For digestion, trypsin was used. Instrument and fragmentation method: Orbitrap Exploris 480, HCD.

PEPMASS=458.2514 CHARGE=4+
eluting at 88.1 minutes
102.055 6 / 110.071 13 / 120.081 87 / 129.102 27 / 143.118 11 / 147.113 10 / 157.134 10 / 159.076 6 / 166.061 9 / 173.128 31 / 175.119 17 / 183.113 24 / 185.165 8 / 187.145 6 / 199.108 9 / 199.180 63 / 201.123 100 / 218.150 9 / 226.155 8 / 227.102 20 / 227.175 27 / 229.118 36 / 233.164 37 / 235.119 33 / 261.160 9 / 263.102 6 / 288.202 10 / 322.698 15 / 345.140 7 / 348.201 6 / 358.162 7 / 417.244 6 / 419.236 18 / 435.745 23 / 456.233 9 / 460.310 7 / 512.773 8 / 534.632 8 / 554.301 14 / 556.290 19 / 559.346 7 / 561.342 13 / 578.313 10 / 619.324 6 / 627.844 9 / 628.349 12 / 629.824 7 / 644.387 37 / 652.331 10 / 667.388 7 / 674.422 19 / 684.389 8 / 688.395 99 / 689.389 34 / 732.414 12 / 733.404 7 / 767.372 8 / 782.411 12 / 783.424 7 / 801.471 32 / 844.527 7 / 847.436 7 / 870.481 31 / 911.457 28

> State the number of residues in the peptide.
The peptide is 16 residues long.

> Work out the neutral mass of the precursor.
It comes to 1828.976 Da, via (m/z − 1.00728) × 4.

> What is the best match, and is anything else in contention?
LDPHLVDGLPEPKPFR
How sure: near certain

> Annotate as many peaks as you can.
102.055: immonium E, 110.071: immonium H, 120.081: immonium F, 175.119: y1, 201.123: a2, 229.118: b2, 322.698: y5²⁺, 348.201: PHL internal, 419.236: y3, 435.745: y7²⁺, 534.632: y14³⁺, 578.313: y10²⁺, 619.324: y11-NH3²⁺, 627.844: y11²⁺, 628.349: y11²⁺ 13C, 644.387: y5, 684.389: y12²⁺, 847.436: b8, 870.481: y7
Likely interfering peptide: IFSIEDIHEIR, charge 3, m/z 457.91; its peaks: 261.160: b2, 288.202: y2, 417.244: y3, 554.301: y4, 667.388: y5, 782.411: y6, 911.457: y7